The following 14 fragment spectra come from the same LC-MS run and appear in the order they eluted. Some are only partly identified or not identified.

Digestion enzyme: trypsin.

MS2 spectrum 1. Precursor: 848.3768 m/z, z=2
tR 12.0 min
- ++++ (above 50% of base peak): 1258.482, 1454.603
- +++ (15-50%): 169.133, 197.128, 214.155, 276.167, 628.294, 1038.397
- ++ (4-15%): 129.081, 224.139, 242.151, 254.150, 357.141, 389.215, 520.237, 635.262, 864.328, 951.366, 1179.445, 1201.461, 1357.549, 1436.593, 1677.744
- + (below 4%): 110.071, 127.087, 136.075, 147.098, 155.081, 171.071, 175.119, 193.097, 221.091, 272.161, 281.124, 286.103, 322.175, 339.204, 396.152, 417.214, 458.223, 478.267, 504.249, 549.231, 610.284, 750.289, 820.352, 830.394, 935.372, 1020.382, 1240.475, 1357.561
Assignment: QIPVGYSSNDDEDTR
Confidence in the match: toss-up
Lower-ranked matches: QIPVGYSSNDDDETR - toss-up
More than one sequence is compatible with the scan.
Fragment ions (best match): 136.08 imm. Y | 169.13 internal-PV-CO | 175.12 y(1) | 193.10 internal-GY-CO | 197.13 internal-PV | 214.16 a(2) | 221.09 internal-GY | 224.14 b(2)-H2O | 242.15 b(2) | 254.15 internal-PVG | 276.17 y(2) | 322.18 b(3)-NH3 | 339.20 b(3) | 417.21 internal-PVGY | 478.27 b(5)-NH3 | 504.25 internal-PVGYS | 520.24 y(4) | 635.26 y(5) | 750.29 y(6) | 864.33 y(7) | 951.37 y(8) | 1020.38 y(9)-H2O | 1038.40 y(9) | 1201.46 y(10) | 1240.48 y(11)-H2O | 1258.48 y(11) | 1357.55 y(12) | 1436.59 y(13)-H2O | 1454.60 y(13)

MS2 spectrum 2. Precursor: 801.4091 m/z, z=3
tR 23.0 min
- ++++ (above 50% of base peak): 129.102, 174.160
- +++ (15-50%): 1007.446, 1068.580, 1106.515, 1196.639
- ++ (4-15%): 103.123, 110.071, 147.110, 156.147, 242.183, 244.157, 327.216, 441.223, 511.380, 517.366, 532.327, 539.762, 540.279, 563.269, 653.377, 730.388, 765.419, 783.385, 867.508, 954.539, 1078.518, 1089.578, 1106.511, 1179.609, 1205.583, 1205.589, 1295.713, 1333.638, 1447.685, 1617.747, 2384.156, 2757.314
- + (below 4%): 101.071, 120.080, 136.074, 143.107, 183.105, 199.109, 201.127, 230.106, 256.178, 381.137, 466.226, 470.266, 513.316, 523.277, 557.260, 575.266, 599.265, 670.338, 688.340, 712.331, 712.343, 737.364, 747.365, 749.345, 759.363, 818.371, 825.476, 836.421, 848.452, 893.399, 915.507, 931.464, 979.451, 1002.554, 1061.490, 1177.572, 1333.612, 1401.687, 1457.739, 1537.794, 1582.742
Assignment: HRGPDWSGNVVQNSTILVHER picked at isotope +1
Confidence in the match: near certain
Order not fixed by the main ion series: H1-D5, S7-G8, T15-I16, H19-R21
Fragment ions: 101.07 imm. Q | 110.07 imm. H | 441.22 y(3) | 563.27 b(5) | 653.38 y(5) | 749.35 b(6) | 867.51 y(7) | 893.40 b(8) | 931.46 b(17)^2 | 954.54 y(8) | 979.45 a(9) | 1007.45 b(9) | 1068.58 y(9) | 1078.52 a(10) | 1106.51 b(10) | 1179.61 y(10)-NH3 | 1196.64 y(10) | 1205.58 b(11) | 1295.71 y(11) | 1333.64 b(12) | 1447.69 b(13) | 1617.75 b(15)-H2O

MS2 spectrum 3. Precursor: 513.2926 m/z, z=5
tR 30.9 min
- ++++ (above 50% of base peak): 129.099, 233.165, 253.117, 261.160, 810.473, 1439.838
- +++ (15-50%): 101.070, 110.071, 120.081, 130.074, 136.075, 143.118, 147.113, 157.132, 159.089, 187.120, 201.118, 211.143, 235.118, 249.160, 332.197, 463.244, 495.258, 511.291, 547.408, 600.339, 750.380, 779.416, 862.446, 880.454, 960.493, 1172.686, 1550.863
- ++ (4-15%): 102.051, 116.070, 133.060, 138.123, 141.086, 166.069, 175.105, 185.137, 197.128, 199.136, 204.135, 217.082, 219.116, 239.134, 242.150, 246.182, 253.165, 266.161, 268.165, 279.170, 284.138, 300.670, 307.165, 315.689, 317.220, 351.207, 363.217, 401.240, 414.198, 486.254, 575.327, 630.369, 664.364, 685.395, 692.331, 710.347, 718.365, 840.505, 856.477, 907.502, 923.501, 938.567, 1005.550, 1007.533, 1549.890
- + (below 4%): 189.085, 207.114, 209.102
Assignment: AVAHTIADTLQPGLPHKPLPADLGK picked at isotope +2
Confidence in the match: very likely
Order not fixed by the main ion series: A1-A3, H4-D8, L10-Q11, P12-L14, P15-H16, P18-L19, P20-D22
Fragment ions: 101.07 imm. Q | 110.07 imm. H | 143.12 a(2) | 147.11 y(1) | 204.14 y(2) | 242.15 b(3) | 268.17 internal-PGL | 300.67 y(6)^2 | 317.22 y(3) | 363.22 internal-PHK | 486.25 y(5)-NH3 | 575.33 b(6)-H2O | 600.34 y(6) | 630.37 internal-PGLPHK | 779.42 b(8) | 810.47 y(8) | 862.45 b(9)-H2O | 880.45 b(9) | 938.57 y(9) | 1172.69 y(11) | 1439.84 y(14) | 1549.89 y(15)-H2O | 1550.86 y(15)-NH3

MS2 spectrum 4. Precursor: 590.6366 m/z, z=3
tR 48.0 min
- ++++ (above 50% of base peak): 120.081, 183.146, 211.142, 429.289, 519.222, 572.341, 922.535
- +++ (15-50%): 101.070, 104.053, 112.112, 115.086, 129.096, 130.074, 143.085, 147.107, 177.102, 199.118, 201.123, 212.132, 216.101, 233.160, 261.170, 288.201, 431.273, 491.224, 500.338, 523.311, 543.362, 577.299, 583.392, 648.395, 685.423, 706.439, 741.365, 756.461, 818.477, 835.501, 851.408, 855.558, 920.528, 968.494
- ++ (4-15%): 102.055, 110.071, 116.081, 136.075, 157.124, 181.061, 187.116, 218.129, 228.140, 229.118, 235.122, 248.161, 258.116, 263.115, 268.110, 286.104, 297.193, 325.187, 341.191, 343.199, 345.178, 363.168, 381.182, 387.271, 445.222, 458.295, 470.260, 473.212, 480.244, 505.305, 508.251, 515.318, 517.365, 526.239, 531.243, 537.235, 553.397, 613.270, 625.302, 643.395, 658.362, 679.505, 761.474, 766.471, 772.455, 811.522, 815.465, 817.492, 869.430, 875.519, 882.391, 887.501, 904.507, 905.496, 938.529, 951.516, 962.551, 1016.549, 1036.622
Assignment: FSQYVQEMALGGPLTK picked at isotope +1
Confidence in the match: very likely
Order not fixed by the main ion series: F1-Q3, P13-L14, T15-K16
Fragment ions: 101.07 imm. Q | 102.06 imm. E | 104.05 imm. M | 120.08 imm. F | 136.08 imm. Y | 248.16 y(2) | 363.17 b(3) | 458.30 y(4) | 515.32 y(5) | 526.24 b(4) | 572.34 y(6) | 625.30 b(5) | 685.42 y(7) | 756.46 y(8) | 882.39 b(7) | 887.50 y(9) | 1016.55 y(10)

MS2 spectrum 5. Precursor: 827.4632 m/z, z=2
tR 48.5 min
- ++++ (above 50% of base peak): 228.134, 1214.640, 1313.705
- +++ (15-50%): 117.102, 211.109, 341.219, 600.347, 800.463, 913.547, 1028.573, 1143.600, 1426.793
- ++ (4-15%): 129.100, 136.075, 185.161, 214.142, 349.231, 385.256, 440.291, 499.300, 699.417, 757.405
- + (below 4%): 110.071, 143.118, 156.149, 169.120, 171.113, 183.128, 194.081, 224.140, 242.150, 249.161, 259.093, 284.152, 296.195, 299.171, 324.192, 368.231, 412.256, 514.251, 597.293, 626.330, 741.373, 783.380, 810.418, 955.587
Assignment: VQIVADDLTVTNPLR
Confidence in the match: near certain
Order not fixed by the main ion series: V1-Q2, P13-R15
Fragment ions: 143.12 internal-VA-CO | 171.11 internal-VA | 211.11 b(2)-NH3 | 228.13 b(2) | 242.15 internal-QI | 324.19 b(3)-NH3 | 341.22 b(3) | 368.23 y(3)-NH3 | 385.26 y(3) | 412.26 internal-QIVA | 440.29 b(4) | 499.30 y(4) | 600.35 y(5) | 699.42 y(6) | 741.37 b(7) | 800.46 y(7) | 913.55 y(8) | 1028.57 y(9) | 1143.60 y(10) | 1214.64 y(11) | 1313.71 y(12) | 1426.79 y(13)

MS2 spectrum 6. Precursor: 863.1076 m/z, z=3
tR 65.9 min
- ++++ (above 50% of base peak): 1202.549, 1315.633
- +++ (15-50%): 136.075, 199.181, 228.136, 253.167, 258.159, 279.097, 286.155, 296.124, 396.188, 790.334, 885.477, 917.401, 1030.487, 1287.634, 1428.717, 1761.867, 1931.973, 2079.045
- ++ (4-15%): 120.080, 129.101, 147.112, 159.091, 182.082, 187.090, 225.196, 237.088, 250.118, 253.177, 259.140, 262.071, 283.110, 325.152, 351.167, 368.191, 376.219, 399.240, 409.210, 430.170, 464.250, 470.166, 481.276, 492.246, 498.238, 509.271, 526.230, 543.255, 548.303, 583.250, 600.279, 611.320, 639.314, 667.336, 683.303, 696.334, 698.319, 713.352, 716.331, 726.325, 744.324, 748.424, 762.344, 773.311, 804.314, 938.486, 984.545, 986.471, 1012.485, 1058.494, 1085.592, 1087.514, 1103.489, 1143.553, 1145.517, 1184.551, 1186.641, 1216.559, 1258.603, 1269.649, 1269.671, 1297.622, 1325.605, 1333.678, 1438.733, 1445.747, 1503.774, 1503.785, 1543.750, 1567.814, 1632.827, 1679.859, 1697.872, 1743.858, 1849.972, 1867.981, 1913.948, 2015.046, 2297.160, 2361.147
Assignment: IINN[Ammonia-loss]AFGIEEGLM[Oxidation]TTVHSITATQK
Confidence in the match: long shot
Lower-ranked matches: IIN[Ammonia-loss]NAFGIEEGLM[Oxidation]TTVHSITATQK - long shot
Too few site-determining ions to place the modification firmly.
Fragment ions (best match): 120.08 imm. F | 129.10 y(1)-H2O | 147.11 y(1) | 199.18 a(2) | 325.15 internal-INN[Ammonia-loss] | 376.22 y(3) | 396.19 internal-INN[Ammonia-loss]A | 430.17 internal-NN[Ammonia-loss]AF | 481.28 a(5) | 492.25 b(5)-NH3 | 509.27 b(5) | 548.30 y(5) | 639.31 b(6)-NH3 | 667.34 y(12)^2 | 696.33 b(7)-NH3 | 748.42 y(7) | 885.48 y(8) | 984.55 y(9) | 1085.59 y(10) | 1186.64 y(11) | 1269.67 y(12)-CH4SO | 1333.68 y(12) | 1503.79 y(14) | 1632.83 y(15) | 1697.87 y(16)-CH4SO | 1743.86 y(16)-H2O | 1761.87 y(16) | 1867.98 y(18)-CH4SO | 1913.95 y(18)-H2O | 1931.97 y(18) | 2015.05 y(19)-CH4SO | 2079.05 y(19) | 2361.15 y(22)

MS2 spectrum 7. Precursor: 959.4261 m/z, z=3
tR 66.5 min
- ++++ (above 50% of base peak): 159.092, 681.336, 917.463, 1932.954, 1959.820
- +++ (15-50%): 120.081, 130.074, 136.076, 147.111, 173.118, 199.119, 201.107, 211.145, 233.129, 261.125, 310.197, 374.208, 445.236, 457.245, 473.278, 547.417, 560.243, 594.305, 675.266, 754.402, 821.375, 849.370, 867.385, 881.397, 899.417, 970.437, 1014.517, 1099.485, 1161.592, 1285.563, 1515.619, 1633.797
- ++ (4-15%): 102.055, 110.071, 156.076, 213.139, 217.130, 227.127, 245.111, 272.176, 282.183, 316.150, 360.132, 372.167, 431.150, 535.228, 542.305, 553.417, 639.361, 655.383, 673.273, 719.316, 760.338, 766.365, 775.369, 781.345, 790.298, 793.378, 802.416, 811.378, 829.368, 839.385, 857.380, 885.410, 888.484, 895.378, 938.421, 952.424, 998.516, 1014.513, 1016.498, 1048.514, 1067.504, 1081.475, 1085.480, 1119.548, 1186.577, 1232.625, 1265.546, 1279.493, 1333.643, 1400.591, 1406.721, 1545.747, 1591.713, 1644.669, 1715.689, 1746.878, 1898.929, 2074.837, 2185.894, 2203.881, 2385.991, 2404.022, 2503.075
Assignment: YPIVSIEDPFAEDDWEAW[Dioxidation]SHFYK
Confidence in the match: very likely
Order not fixed by the main ion series: Y1-P2, S5-I6, F21-Y22
Fragment ions: 102.06 imm. E | 110.07 imm. H | 120.08 imm. F | 136.08 imm. Y | 147.11 y(1) | 159.09 imm. W | 211.15 internal-PI | 233.13 a(2) | 261.13 b(2) | 372.17 internal-SHF | 374.21 b(3) | 457.25 y(3) | 473.28 b(4) | 535.23 internal-SHFY | 542.31 b(5)-H2O | 594.31 y(4) | 655.38 b(6)-H2O | 675.27 internal-PFAEDD | 681.34 y(5) | 881.40 y(6)-H2O | 899.42 y(6) | 917.46 b(8) | 952.42 y(7)-H2O | 970.44 y(7) | 1014.51 b(9) | 1081.48 y(8)-H2O | 1099.49 y(8) | 1161.59 b(10) | 1232.63 b(11) | 1285.56 y(9) | 1400.59 y(10) | 1515.62 y(11) | 1591.71 b(14) | 1644.67 y(12) | 1715.69 y(13) | 1959.82 y(15) | 2074.84 y(16) | 2185.89 y(17)-H2O | 2203.88 y(17) | 2385.99 y(19)-H2O | 2404.02 y(19) | 2503.08 y(20)

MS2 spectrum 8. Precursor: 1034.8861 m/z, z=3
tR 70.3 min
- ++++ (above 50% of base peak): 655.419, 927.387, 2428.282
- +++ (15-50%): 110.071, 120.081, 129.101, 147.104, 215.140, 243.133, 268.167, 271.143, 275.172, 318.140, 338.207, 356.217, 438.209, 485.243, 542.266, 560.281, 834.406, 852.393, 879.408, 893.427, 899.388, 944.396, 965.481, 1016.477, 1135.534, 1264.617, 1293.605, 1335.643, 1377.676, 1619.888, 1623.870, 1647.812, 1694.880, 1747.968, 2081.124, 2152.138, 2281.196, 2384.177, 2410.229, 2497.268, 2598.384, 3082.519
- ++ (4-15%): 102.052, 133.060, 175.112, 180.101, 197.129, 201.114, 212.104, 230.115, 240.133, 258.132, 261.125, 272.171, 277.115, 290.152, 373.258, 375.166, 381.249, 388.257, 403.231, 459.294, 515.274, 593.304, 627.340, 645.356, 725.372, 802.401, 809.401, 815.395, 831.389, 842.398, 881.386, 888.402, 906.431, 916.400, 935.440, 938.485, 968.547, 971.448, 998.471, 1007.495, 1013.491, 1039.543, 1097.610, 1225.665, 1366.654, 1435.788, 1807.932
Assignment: ELLM[Oxidation]GIFEAGFEKPSPIQEEAIPVAIAGK picked at isotope +2
Confidence in the match: near certain
Order not fixed by the main ion series: E1-L2, G10-E12, P14-S15, P16-I17, E19-I22, P23-V24, A27-K29
Fragment ions: 120.08 imm. F | 129.10 y(1)-H2O | 197.13 internal-PV | 215.14 a(2) | 243.13 b(2) | 261.13 internal-LM[Oxidation] | 268.17 internal-PVA | 275.17 y(3) | 338.21 b(3)-H2O | 356.22 b(3) | 381.25 internal-AIPV | 388.26 y(4) | 459.29 y(5) | 485.24 b(4)-H2O | 542.27 b(5)-H2O | 560.28 b(5) | 655.42 y(7) | 802.40 b(7)-H2O | 938.49 b(17)^2 | 1097.61 y(11) | 1225.67 y(12) | 1335.64 b(12)-H2O | 1435.79 y(14) | 1619.89 y(16) | 1647.81 b(15)-H2O | 1747.97 y(17) | 2081.12 y(20) | 2152.14 y(21) | 2281.20 y(22) | 2410.23 y(23)-H2O | 2428.28 y(23) | 2598.38 y(25)

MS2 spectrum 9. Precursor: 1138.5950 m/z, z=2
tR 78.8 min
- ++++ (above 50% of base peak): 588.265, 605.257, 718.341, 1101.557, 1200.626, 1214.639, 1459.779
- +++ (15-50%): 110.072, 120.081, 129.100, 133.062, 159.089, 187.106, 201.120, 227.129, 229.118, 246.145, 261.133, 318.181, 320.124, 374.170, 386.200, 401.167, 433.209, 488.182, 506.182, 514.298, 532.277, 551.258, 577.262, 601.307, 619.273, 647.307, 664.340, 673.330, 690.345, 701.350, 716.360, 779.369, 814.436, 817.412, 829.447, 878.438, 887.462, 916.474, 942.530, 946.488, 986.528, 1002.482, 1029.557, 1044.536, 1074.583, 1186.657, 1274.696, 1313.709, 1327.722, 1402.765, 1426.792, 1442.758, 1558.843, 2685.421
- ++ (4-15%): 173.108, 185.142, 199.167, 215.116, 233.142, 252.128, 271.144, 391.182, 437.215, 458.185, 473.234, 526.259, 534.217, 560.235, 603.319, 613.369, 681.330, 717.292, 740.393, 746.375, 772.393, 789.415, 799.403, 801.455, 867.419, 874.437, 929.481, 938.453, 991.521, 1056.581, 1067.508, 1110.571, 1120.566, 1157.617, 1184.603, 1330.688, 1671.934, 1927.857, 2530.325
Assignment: ADVDGFLVGGASLKPEFVDIIN
Confidence in the match: near certain
Order not fixed by the main ion series: A1-D4, G10-A11, S12-L13, P15-I20
Fragment ions: 120.08 imm. F | 133.06 y(1) | 229.12 y(2)-NH3 | 246.15 y(2) | 318.18 internal-GFL | 320.12 internal-DGF | 374.17 internal-PEF | 401.17 b(4) | 433.21 internal-DGFL | 458.19 b(5) | 577.26 a(6) | 588.27 internal-PEFVD | 605.26 b(6) | 690.35 a(7) | 701.35 internal-PEFVDI | 718.34 b(7) | 789.42 a(8) | 799.40 b(8)-H2O | 817.41 b(8) | 874.44 b(9) | 946.49 y(8) | 1002.48 b(11) | 1056.58 y(9)-H2O | 1074.58 y(9) | 1184.60 b(13)-H2O | 1274.70 y(11) | 1327.72 y(12)-H2O | 1330.69 b(14) | 1402.77 y(13) | 1442.76 y(14)-NH3 | 1459.78 y(14) | 1558.84 y(15) | 1671.93 y(16)

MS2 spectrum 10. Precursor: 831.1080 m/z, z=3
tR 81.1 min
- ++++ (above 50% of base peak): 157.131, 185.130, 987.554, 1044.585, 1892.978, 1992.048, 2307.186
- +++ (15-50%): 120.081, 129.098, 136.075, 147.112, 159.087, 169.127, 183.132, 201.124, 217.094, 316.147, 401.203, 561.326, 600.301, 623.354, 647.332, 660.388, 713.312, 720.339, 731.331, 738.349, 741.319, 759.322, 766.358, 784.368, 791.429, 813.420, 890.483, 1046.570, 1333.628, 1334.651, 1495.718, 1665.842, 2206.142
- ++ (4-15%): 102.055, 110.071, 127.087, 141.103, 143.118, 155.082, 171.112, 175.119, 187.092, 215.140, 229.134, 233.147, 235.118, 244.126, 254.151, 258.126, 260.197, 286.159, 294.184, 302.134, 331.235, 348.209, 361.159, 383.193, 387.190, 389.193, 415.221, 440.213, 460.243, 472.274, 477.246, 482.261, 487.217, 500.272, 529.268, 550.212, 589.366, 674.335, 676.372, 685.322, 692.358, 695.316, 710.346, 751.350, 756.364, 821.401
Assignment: AITDVVNIGIGGSDLGPVMVTEALK + a sodium ion in place of a proton (+21.982 Da) (site open)
Confidence in the match: very likely
Fragment ions: 102.06 imm. E | 127.09 internal-GP-CO | 143.12 internal-IG-CO | 147.11 y(1) | 155.08 internal-GP | 157.13 a(2) | 171.11 internal-IG | 185.13 b(2) | 201.12 internal-VT | 215.14 internal-IT | 254.15 internal-GPV | 260.20 y(2) | 302.13 internal-TEA | 331.24 y(3) | 383.19 b(4)-H2O | 401.20 b(4) | 415.22 internal-TDVV | 472.27 a(5) | 482.26 b(5)-H2O | 500.27 b(5) | 561.33 y(5) | 660.39 y(6) | 791.43 y(7) | 987.55 y(9) | 1044.59 y(10) | 1334.65 b(14) | 1665.84 y(17) | 1892.98 y(19) | 1992.05 y(20) | 2206.14 y(22) | 2307.19 y(23)

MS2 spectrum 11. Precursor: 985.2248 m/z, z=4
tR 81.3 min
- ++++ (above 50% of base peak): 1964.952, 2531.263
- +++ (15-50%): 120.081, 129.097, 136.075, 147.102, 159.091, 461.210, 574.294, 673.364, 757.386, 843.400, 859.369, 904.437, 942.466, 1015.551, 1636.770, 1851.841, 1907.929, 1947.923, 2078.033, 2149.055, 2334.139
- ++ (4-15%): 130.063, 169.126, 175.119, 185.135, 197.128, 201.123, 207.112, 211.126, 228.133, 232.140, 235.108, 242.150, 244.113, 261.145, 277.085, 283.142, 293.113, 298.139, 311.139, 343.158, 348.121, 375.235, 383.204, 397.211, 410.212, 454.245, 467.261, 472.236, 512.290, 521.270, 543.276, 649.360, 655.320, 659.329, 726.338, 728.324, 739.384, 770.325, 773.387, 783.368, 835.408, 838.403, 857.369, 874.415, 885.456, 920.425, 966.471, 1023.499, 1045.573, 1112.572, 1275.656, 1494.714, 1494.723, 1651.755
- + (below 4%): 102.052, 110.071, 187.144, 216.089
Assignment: VFM[Oxidation]EQPHYTENFIQAIM[Oxidation]EAIPEGSQGATLVIGGDGR
Confidence in the match: long shot
Lower-ranked matches: VFMEQP[Oxidation]HYTENFIQAIM[Oxidation]EAIPEGSQGATLVIGGDGR - long shot
Too few site-determining ions to place the modification firmly.
Fragment ions (best match): 110.07 imm. H | 120.08 imm. F | 136.08 imm. Y | 175.12 y(1) | 228.13 internal-IGG | 232.14 y(2) | 343.16 internal-IGGD | 348.12 internal-M[Oxidation]EA | 397.21 internal-IPEG | 461.21 y(5) | 574.29 y(6) | 673.36 y(7) | 757.39 y(16)^2 | 770.33 b(12)^2 | 1015.55 y(11) | 1851.84 b(15)

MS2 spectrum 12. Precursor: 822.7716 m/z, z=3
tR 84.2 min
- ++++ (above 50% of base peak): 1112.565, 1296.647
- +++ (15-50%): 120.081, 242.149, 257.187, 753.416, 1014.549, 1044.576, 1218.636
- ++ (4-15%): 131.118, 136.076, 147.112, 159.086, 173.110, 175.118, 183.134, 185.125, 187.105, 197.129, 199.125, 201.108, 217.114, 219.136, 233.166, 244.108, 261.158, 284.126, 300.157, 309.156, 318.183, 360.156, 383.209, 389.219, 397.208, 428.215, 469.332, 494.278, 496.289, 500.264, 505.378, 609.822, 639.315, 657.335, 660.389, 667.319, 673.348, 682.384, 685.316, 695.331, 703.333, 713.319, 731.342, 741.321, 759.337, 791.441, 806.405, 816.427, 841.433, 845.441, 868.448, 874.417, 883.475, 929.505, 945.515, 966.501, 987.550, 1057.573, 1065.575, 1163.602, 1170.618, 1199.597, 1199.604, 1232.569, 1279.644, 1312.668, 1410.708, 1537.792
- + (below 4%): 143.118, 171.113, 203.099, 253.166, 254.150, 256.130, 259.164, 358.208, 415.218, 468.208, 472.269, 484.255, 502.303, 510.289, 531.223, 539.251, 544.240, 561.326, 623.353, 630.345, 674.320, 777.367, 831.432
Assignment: LQFLQN[Deamidated]AIGAIPSPFDAWLAHR
Confidence in the match: very likely
Lower-ranked matches: LQFLQ[Deamidated]NAIGAIPSPFDAWLAHR - long shot
Too few site-determining ions to place the modification firmly.
Order not fixed by the main ion series: L1-Q2, Q5-A7, G9-A10, P14-F15, W18-L19, A20-H21
Fragment ions (best match): 120.08 imm. F | 175.12 y(1) | 242.15 b(2) | 300.16 internal-N[Deamidated]AI | 360.16 internal-PFD | 383.21 y(3) | 389.22 b(3) | 428.22 internal-LQN[Deamidated]A | 502.30 b(4) | 544.24 internal-PSPFD | 682.38 y(5) | 753.42 y(6) | 816.43 b(7) | 868.45 y(7) | 929.51 b(8) | 1057.57 b(10) | 1112.57 y(9) | 1199.60 y(10) | 1279.64 y(11)-NH3 | 1296.65 y(11) | 1537.79 y(14)

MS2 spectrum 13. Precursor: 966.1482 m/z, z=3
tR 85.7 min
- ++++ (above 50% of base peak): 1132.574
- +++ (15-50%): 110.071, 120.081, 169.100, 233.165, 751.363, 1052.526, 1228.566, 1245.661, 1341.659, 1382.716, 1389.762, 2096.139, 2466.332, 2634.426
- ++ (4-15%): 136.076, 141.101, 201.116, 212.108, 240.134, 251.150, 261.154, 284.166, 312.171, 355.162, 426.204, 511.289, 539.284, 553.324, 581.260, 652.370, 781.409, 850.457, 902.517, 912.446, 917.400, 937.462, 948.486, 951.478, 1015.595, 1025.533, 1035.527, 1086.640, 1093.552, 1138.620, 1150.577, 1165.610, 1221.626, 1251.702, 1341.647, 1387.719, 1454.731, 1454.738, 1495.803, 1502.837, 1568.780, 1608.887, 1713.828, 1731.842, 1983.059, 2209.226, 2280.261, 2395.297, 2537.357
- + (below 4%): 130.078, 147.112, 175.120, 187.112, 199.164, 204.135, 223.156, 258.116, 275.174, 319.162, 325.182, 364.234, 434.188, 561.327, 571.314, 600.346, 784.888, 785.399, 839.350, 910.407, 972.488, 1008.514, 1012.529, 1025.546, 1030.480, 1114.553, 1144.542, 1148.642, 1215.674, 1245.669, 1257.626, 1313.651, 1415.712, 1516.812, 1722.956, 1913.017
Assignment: [Delta:H(2)C(2)]-VWLSFTHDTDILNYLTTVGLFDDGK
Confidence in the match: very likely
Order not fixed by the main ion series: V1-W2, L3-D10, T17-V18, G19-L20
Fragment ions: 110.07 imm. H | 120.08 imm. F | 136.08 imm. Y | 147.11 y(1) | 204.14 y(2) | 312.17 b(2) | 319.16 y(3) | 434.19 y(4) | 581.26 y(5) | 751.36 y(7) | 784.89 b(13)^2 | 951.48 y(9) | 1052.53 y(10) | 1093.55 b(19)-NH3^2 | 1165.61 y(11) | 1228.57 b(10) | 1313.65 a(11) | 1341.65 b(11) | 1454.73 b(12) | 1568.78 b(13) | 1713.83 b(14)-H2O | 1731.84 b(14)

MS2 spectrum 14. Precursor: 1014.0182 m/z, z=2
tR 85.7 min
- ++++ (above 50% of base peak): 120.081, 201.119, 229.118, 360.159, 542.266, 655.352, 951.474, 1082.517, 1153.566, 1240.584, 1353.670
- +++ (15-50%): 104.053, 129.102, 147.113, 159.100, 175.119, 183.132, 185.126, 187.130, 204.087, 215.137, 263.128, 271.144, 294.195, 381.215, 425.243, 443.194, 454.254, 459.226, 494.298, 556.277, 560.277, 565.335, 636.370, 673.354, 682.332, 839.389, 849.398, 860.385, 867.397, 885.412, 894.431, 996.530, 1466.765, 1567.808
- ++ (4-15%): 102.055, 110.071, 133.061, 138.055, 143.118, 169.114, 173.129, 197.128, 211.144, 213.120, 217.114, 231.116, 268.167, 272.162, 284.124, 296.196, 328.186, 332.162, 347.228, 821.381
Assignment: DLMVTIISAMGEEAAISFK picked at isotope +1
Confidence in the match: near certain
Order not fixed by the main ion series: D1-L2, G11-E13, S17-F18
Fragment ions: 102.06 imm. E | 104.05 imm. M | 120.08 imm. F | 129.10 y(1)-H2O | 147.11 y(1) | 185.13 internal-AI | 197.13 internal-TI-H2O | 201.12 a(2) | 215.14 internal-TI | 229.12 b(2) | 231.12 internal-MV | 272.16 internal-ISA | 332.16 a(3) | 360.16 b(3) | 381.22 y(3) | 459.23 b(4) | 494.30 y(4) | 542.27 b(5)-H2O | 560.28 b(5) | 565.34 y(5) | 636.37 y(6) | 655.35 b(6)-H2O | 673.35 b(6) | 951.47 y(9) | 1082.52 y(10) | 1153.57 y(11) | 1240.58 y(12) | 1353.67 y(13) | 1466.77 y(14) | 1567.81 y(15)